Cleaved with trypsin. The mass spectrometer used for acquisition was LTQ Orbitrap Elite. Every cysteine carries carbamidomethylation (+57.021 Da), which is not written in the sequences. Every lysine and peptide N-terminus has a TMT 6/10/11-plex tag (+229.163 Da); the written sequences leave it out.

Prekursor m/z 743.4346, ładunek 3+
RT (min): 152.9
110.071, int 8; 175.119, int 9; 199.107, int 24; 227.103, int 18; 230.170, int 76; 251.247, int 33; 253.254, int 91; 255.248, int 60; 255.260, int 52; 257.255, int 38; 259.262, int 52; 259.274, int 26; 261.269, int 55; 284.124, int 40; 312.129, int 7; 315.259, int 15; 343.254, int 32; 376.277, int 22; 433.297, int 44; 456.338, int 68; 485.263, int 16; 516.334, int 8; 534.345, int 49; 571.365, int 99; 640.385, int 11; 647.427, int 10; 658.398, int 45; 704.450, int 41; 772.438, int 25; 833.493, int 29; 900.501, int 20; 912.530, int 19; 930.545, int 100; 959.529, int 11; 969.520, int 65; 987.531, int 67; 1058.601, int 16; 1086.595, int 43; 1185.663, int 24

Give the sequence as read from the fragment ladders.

For the precursor at m/z 743.4346 in charge state 3+, the neutral mass is 2227.282 Da.

y series, reading in from the C-terminus, initial value water plus a proton (19.018):
y1 376.277: +357.259 = K(+229.16)
y2 433.297: +57.020 = G
y3 534.345: +101.048 = T
y4 647.427: +113.082 = L/I
y5 704.450: +57.023 = G
y6 833.493: +129.043 = E
y7 930.545: +97.052 = P
Final y -> MH+: 1297.74 = unidentified residues

The b series is read from the N-terminus and starts from a proton (1.007):
b1 343.254: +342.247 = L/I with the terminal +229.16
b2 456.338: +113.084 = L/I
b3 571.365: +115.027 = a gap consistent with D
b4 658.398: +87.033 = S
b5 772.438: +114.040 = N
b6 900.501: +128.063 = Q
b7 987.531: +87.030 = S
b8 1086.595: +99.064 = V
b9 1185.663: +99.068 = V

Given the precursor mass, the b ion at 1185.663 and the y ion at 930.545 break bonds that are 113.09 apart: L/I

That gives LL[115.027]SNQSVVLPEGLTGK; these steps do not settle the rest. Mass does not tell L from I, so L stands for either.

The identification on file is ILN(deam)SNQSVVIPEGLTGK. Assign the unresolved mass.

N(deam) accounts for the 115.027 gap (calc. 115.027).
The peptide's calculated mass is 2227.283 Da.

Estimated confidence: 0.99
Peaks accounted for:
mz,ion
199.107,int. PE-CO
227.103,int. PE
230.170,cleaved tag
284.124,int. PEG
315.259,a1
343.254,b1
376.277,y1
433.297,y2
456.338,b2
516.334,y3-H2O
534.345,y3
571.365,b3
640.385,b4-H2O
647.427,y4
658.398,b4
704.450,y5
772.438,b5
833.493,y6
900.501,b6
912.530,y7-H2O
930.545,y7
959.529,a7
969.520,b7-H2O
987.531,b7
1058.601,a8
1086.595,b8
1185.663,b9